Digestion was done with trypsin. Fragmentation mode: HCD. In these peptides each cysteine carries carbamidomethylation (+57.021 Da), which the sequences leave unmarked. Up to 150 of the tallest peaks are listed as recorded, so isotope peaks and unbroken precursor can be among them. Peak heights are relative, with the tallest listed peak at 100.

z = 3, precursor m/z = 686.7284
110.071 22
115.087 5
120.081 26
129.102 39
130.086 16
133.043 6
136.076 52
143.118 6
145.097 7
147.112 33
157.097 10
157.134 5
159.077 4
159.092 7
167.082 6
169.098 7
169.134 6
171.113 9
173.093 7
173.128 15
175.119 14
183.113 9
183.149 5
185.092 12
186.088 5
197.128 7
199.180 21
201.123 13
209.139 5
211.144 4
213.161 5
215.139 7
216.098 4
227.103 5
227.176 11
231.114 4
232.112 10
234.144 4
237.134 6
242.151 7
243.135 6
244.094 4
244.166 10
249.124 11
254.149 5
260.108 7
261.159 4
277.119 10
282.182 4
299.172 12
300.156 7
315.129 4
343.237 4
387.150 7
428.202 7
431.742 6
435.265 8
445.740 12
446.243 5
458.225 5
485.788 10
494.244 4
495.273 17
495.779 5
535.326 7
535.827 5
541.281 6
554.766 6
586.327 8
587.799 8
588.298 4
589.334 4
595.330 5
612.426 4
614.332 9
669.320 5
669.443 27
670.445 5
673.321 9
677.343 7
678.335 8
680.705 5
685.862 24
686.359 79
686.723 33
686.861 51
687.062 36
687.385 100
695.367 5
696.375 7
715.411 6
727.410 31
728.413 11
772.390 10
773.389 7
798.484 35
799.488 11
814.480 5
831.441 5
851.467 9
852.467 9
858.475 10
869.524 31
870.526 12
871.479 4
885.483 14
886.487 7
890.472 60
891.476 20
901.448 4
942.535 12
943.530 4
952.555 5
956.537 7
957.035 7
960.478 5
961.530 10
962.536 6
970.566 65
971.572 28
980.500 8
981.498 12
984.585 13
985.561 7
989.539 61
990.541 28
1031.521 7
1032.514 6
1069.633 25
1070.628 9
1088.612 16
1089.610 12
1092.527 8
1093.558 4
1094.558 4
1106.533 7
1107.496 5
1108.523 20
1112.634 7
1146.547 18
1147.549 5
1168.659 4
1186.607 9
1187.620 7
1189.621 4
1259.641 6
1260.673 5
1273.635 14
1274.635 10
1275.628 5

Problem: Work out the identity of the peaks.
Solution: 147.112 -> y1, 343.237 -> y3, 612.426 -> y5, 669.443 -> y6, 798.484 -> y7, 869.524 -> y8, 435.265 -> y8++, 970.566 -> y9, 485.788 -> y9++, 1069.633 -> y10, 535.326 -> y10++, 216.098 -> b2, 614.332 -> b5, 727.410 -> b6, 890.472 -> b7, 445.740 -> b7++, 989.539 -> b8, 495.273 -> b8++, 1088.612 -> b9, 595.330 -> b10++, 695.367 -> b12++, 858.475 -> b15++, 956.537 -> b17++, 129.102 -> y1-H2O, 130.086 -> y1-NH3, 952.555 -> y9-H2O, 234.144 -> b4-H2O++, 586.327 -> b10-H2O++, 686.723 -> precursor+++, 143.118 -> internal-GL-CO, 145.097 -> internal-TA-CO, 169.134 -> internal-PV-CO, 171.113 -> internal-GL, 173.093 -> internal-TA, 173.128 -> internal-VT-CO, 183.113 -> internal-VT-H2O, 197.128 -> internal-PV, 201.123 -> internal-VT, 215.139 -> internal-LE-CO, 243.135 -> internal-LE, 300.156 -> internal-EGL, 136.076 -> immonium Y, 446.243 -> b7++ isotope, 495.779 -> b8++ isotope, 535.827 -> y10++ isotope, 670.445 -> y6 isotope, 687.062 -> precursor+++ isotope, 728.413 -> b6 isotope, 799.488 -> y7 isotope, 870.526 -> y8 isotope, 891.476 -> b7 isotope, 957.035 -> b17++ isotope, 971.572 -> y9 isotope, 990.541 -> b8 isotope, 1070.628 -> y10 isotope, 1089.610 -> b9 isotope

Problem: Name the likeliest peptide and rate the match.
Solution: NTRLEIYVVTAEGLRPVK
Estimated confidence: very strong
Competing matches: none in contention